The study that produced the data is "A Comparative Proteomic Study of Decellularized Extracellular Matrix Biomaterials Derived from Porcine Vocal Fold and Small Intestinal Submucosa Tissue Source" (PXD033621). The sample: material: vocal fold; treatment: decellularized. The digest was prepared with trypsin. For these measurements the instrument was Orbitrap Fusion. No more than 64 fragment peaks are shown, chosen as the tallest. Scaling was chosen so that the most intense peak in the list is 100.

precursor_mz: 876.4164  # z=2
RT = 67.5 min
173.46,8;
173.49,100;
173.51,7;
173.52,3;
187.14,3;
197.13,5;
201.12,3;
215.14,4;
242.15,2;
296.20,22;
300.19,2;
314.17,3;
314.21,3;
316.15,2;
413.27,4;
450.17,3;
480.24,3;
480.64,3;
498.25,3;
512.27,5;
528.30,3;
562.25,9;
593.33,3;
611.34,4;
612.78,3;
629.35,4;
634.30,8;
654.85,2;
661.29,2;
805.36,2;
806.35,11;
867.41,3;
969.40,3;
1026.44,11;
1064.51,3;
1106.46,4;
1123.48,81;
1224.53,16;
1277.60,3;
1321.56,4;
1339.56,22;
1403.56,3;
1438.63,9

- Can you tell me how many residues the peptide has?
  Residue count: 16.

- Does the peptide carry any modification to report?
  Yes: carboxymethylation on C15.

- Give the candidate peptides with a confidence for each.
  LTVVDTPGYGDAINC(cm)R
Certainty: confident, 99%

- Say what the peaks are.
  450.17 is y3 +NC(cm)R | 634.30 is y5 +AI | 806.35 is y7 +GD | 969.40 is y8 +Y | 1026.44 is y9 +G | 1123.48 is y10 +P | 562.25 is y10(2+) | 1224.53 is y11 +T | 612.78 is y11(2+) | 1339.56 is y12 +D | 1438.63 is y13 +V | 215.14 is b2 +LT | 314.21 is b3 +V | 413.27 is b4 +V | 528.30 is b5 +D | 629.35 is b6 +T | 1106.46 is y10-NH3 | 1321.56 is y12-H2O | 197.13 is b2-H2O | 296.20 is b3-H2O | 611.34 is b6-H2O | 187.14 is a2 | 867.41 is p-H2O(2+) | 201.12 is internal TV | 300.19 is internal TVV | 314.17 is internal VVD

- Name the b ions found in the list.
  b2, b3, b4, b5 and b6.

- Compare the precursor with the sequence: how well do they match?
  Computed m/z 876.4171, giving -0.8 ppm error.

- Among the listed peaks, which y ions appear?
  y3, y5, y7, y8, y9, y10, y11, y12 and y13.